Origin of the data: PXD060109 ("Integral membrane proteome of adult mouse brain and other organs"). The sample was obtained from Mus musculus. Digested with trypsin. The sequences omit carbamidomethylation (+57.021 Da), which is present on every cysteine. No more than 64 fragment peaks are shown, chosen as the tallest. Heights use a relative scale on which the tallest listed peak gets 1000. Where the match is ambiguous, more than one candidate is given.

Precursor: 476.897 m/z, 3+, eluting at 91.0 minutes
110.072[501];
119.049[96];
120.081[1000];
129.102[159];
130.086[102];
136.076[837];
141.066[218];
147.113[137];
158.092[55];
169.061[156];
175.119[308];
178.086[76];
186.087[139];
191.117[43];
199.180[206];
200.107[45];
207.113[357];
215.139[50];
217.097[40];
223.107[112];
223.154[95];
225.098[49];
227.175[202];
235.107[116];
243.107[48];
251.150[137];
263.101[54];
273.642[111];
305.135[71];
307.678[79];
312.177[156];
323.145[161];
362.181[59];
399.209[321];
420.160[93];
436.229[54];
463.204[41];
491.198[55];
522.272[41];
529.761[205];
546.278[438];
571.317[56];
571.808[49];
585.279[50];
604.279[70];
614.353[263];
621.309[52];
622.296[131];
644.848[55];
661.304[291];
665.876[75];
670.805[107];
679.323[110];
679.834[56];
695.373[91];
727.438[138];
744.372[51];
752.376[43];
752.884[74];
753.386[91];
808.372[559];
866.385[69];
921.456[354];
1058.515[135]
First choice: ANGQHLFDFSHR
ID confidence: 99%
Modified residues: none
Elemental formula: C63H89N21O18
Theoretical neutral mass: 1427.6694 Da
Cleavages seen: 11 of 11
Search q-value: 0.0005
Taxon: Mus musculus
Measured neutral mass: 1427.669 Da
Peptide ends: one end was not made by the enzyme
Order not shown by the fragments: none
Fragment ions:
m/z 175.119: y1
m/z 312.177: y2
m/z 399.209: y3
m/z 200.107: y3(2+)
m/z 546.278: y4
m/z 273.642: y4(2+)
m/z 661.304: y5
m/z 808.372: y6
m/z 921.456: y7
m/z 1058.515: y8
m/z 529.761: y8(2+)
m/z 622.296: y10(2+)
m/z 679.323: y11(2+)
m/z 186.087: b2
m/z 243.107: b3
m/z 621.309: b6
m/z 585.279: y9-NH3(2+)
m/z 670.805: y11-NH3(2+)
m/z 169.061: b2-NH3
m/z 225.098: b3-H2O
m/z 491.198: b5-NH3
m/z 604.279: b6-NH3
m/z 866.385: b8-NH3
m/z 158.092: a2
m/z 207.113: FS-CO internal
m/z 217.097: FS-H2O internal
m/z 223.154: HL-CO internal
m/z 235.107: FS internal
m/z 251.150: HL internal
m/z 263.101: FD internal
m/z 323.145: GQH internal
m/z 436.229: GQHL internal
m/z 110.072: immonium H
m/z 120.081: immonium F